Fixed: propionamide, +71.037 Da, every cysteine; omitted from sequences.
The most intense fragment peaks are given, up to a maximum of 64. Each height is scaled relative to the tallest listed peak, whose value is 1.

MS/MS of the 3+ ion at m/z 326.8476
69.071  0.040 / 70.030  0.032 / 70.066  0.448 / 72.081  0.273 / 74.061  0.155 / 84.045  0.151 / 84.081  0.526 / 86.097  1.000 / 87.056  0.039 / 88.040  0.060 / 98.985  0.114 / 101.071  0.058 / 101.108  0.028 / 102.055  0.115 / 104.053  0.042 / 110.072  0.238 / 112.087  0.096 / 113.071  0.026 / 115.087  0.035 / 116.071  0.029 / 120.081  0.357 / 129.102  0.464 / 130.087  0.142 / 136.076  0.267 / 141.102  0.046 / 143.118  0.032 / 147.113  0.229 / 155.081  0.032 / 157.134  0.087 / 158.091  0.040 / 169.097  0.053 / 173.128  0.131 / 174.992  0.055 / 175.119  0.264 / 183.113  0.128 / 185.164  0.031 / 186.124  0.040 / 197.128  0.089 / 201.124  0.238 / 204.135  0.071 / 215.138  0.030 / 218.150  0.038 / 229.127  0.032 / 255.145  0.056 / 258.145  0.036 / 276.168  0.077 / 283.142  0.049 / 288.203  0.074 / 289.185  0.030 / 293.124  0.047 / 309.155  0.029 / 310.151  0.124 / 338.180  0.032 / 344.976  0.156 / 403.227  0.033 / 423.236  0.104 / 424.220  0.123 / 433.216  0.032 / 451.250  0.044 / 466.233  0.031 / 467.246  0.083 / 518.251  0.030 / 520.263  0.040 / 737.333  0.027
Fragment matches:
- 147.113: y1
- 74.061: y1²⁺
- 218.150: y2
- 289.185: y3
- 737.333: y7
- 433.216: y8²⁺
- 129.102: y1-H2O
- 130.087: y1-NH3
- 201.124: y2-NH3
- 229.127: y5-H2O²⁺
- 424.220: y8-H2O²⁺
- 84.045: Imm-E-H2O
- 84.081: Imm-K-NH3
- 86.097: Imm-L/I
- 88.040: Imm-D
- 101.108: Imm-K
- 102.055: Imm-E
- 120.081: Imm-F
Candidate sequences:
* IKDFGEAAK (prob. 0.95)
Chemical formula: C44H71N11O14; Precursor error: +2.8 ppm; Cleavages seen: 5 of 8; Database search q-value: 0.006; Protein match: Serine/threonine-protein phosphatase 1 regulatory subunit 10 (PPP1R10, Q96QC0); Species: Homo sapiens; Order taken from the database: D3-E6

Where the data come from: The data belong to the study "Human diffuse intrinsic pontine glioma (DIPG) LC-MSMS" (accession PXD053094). The sample was prepared from Homo sapiens. Sample conditions: material: anti-Flag immunoprecipitate from whole-cell lysate; extract: Flag affinity pull-down, SDS-PAGE gel bands. Digestion was done with trypsin. Fragmentation was carried out by HCD, with Q Exactive HF as the instrument.